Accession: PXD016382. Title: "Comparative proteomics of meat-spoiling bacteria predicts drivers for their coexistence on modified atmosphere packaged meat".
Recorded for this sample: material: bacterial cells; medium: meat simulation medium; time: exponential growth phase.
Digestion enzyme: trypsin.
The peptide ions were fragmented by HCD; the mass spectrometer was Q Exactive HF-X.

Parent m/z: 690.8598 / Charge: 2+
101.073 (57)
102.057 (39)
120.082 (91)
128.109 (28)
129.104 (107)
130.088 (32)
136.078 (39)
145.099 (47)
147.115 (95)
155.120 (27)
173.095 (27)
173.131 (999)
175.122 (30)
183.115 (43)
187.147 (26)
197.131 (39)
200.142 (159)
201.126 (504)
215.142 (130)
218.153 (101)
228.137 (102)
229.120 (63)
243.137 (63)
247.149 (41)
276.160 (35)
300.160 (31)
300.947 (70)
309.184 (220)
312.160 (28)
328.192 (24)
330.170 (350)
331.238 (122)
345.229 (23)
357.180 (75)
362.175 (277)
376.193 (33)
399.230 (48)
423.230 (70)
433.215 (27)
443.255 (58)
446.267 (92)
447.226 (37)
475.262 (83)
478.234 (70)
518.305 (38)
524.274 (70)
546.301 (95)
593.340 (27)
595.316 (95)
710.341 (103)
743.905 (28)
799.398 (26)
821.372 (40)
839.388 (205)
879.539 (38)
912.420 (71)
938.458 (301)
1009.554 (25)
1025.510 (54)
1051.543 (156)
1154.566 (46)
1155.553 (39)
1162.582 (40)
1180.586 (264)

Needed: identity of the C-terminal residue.
Lysine [K].

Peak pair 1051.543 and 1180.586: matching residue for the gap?
The match is glutamate (E): gap 129.043, residue mass 129.043.

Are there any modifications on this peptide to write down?
No.

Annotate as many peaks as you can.
173.131	a2
201.126	b2
330.170	b3
938.458	y8
1180.586	y10
839.388	y7
1051.543	y9
215.142	int. EI-CO
129.104	y1-H2O
710.341	y6
147.115	y1
595.316	y5
120.082	immonium F
524.274	y4
423.230	y3
243.137	int. EI
229.120	int. VE
443.255	b4
145.099	int. AT-CO
183.115	b2-H2O
1162.582	y10-H2O
821.372	y7-H2O
102.057	immonium E
276.160	y2
130.088	y1-NH3
312.160	b3-H2O
173.095	int. AT

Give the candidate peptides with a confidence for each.
TVEIVEDATFEK, secure, 99%

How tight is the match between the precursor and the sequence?
Calculated m/z 690.8483 implies an error of +16.7 ppm.

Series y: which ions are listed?
y1, y2, y3, y4, y5, y6, y7, y8, y9 and y10.

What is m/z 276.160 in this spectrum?
You are looking at y2 at m/z 276.160, which corresponds to the last 2 residues (EK), charge 1+.

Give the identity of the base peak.
The peak at m/z 173.131 belongs to a2, i.e. the first 2 residues (TV), charge 1+, minus CO.